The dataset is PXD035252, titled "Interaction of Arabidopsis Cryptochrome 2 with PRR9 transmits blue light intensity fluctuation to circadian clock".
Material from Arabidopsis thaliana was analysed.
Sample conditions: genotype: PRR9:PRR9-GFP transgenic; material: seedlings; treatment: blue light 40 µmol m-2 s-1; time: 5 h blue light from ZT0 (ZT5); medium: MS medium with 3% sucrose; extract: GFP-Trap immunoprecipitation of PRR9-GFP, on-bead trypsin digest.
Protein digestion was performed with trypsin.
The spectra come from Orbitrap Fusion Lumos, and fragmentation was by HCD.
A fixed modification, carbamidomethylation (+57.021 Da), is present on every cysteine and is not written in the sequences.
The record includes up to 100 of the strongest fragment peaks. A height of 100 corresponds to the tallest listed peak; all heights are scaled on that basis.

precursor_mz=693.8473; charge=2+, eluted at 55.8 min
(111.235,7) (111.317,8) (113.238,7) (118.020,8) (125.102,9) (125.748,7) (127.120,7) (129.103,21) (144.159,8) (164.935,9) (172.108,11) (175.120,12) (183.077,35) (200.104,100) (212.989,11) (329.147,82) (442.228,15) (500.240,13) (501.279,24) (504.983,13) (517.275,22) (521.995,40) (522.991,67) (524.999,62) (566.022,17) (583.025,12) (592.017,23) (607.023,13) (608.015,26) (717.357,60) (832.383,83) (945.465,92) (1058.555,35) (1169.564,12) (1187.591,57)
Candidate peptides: {"AQEILDAEEAAAR": "near certain, 99%"}
Modifications: none
Intensity explained: 59%
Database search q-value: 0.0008
Marked peaks: y1 175.12 | y5 517.28 | y7 717.36 | y8 832.38 | y9 945.47 | y10 1058.56 | y11 1187.59 | b2 200.10 | b3 329.15 | b4 442.23 | b2-NH3 183.08 | a2 172.11